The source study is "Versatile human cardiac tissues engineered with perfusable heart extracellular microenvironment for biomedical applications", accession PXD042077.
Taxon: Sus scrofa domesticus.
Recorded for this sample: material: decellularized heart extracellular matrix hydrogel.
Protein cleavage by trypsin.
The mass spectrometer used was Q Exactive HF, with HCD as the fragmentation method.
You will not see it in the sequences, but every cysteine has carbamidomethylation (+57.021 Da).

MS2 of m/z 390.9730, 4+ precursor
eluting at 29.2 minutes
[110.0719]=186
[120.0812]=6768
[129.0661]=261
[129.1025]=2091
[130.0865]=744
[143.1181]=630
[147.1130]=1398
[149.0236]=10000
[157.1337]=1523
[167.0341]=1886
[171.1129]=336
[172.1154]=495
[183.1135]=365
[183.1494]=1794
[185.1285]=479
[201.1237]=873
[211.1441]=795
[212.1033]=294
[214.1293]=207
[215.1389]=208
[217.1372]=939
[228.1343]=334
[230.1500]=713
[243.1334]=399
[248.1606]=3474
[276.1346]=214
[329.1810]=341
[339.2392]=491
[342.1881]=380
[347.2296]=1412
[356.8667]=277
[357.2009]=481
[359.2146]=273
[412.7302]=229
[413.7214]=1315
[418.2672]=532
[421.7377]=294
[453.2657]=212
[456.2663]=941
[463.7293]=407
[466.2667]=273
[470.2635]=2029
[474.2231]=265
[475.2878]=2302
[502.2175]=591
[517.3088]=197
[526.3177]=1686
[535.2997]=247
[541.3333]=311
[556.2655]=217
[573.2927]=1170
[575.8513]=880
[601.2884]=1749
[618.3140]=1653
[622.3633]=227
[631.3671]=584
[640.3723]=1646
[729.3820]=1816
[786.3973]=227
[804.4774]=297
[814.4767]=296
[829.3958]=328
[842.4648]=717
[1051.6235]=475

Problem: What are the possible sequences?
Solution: RGQCVKPLFGAVTK (very strong)

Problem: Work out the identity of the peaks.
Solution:
147.1130,y_1 +K
248.1606,y_2 +T
347.2296,y_3 +V
418.2672,y_4 +A
475.2878,y_5 +G
214.1293,b_2 +RG
342.1881,b_3 +Q
502.2175,b_4 +C
601.2884,b_5 +V
729.3820,b_6 +K
413.7214,b_7^2 +P
470.2635,b_8^2 +L
129.1025,y_1-18
130.0865,y_1-17
230.1500,y_2-18
201.1237,y_4-17^2
359.2146,y_7-18^2
814.4767,y_8-18
474.2231,a_4
573.2927,a_5
129.0661,internal GA
143.1181,internal AV-28
171.1129,internal AV
183.1494,internal PL-28
211.1441,internal PL
228.1343,internal GAV
276.1346,internal FGA
329.1810,internal GAVT
339.2392,internal KPL
120.0812,immonium F

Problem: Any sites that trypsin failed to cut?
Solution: 1 altogether: after R1.

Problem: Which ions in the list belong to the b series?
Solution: b2, b3, b4, b5, b6, b7 and b8.